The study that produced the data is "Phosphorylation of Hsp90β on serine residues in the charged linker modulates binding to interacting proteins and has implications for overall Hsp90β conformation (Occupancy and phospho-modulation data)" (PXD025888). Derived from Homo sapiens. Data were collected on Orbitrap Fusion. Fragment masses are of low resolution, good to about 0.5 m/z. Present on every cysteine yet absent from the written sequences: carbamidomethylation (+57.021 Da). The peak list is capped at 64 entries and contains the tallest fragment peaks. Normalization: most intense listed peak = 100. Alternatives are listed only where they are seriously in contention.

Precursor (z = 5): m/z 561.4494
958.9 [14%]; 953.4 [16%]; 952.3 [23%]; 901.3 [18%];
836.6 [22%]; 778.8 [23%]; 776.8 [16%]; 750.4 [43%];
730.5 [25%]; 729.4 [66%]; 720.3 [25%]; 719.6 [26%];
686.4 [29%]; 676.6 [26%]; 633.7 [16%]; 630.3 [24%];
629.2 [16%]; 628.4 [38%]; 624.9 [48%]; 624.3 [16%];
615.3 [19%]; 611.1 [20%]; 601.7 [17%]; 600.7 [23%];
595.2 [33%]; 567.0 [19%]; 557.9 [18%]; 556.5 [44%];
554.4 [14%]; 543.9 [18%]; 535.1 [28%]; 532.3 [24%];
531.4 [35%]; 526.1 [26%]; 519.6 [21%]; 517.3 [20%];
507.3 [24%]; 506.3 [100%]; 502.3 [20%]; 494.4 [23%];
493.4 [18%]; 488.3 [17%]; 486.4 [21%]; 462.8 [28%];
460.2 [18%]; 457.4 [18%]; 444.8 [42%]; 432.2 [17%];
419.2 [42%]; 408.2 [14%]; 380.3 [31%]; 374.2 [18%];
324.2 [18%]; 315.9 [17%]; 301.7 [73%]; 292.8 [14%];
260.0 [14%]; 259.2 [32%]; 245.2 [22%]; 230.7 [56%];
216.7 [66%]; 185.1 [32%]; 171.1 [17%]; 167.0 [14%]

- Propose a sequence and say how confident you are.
  HQGHGIEEDEDVSDGHHHR[Label:13C(6)15N(4)]DPSHR[Label:13C(6)15N(4)] (very strong)

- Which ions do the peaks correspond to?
  185.1 → y1
506.3 → y4
462.8 → y7^2
531.4 → y8^2
628.4 → y10^2
729.4 → y12^2
778.8 → y13^2
836.6 → y14^2
901.3 → y15^2
958.9 → y16^2
460.2 → b4
230.7 → b4^2
517.3 → b5
259.2 → b5^2
630.3 → b6
315.9 → b6^2
380.3 → b7^2
444.8 → b8^2
502.3 → b9^2
567.0 → b10^2
624.3 → b11^2
488.3 → y4-H2O
507.3 → y4 M+1